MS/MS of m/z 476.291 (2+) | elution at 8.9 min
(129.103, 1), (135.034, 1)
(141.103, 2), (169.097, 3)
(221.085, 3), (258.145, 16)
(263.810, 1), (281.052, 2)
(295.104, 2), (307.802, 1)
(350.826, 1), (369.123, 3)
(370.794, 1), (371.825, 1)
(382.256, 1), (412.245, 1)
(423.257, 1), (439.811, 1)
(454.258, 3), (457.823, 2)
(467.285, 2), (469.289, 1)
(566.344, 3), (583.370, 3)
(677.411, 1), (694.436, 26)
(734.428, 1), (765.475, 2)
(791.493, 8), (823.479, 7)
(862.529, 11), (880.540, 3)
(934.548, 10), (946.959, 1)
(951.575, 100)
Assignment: KPRSPKPAA 99%
PTMs: none | Chemical formula: C42H74N14O11 | Cleavages seen: 7 of 8 | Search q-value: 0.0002 | Precursor neutral mass: 950.567 Da | Order taken from the database: P2-R3
Annotation: 951.575 p; 694.436 b(6); 258.145 y(3); 862.529 b(8); 791.493 b(7); 823.479 y(8); 566.344 b(5); 467.285 p-18(2+); 412.245 y(8)(2+); 423.257 b(8)-17(2+); 469.289 b(4); 677.411 b(6)-17; 382.256 b(3)

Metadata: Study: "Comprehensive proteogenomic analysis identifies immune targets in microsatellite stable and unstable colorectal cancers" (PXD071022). In terms of species, the sample is from Homo sapiens. Sample details: material: primary tumor tissue (large intestine); clinical group: mucinous adenocarcinoma; extract: HLA class I peptides (W6/32 immunoprecipitation). Digestion protocol: none (no protease). For these measurements the instrument was Orbitrap Ascend.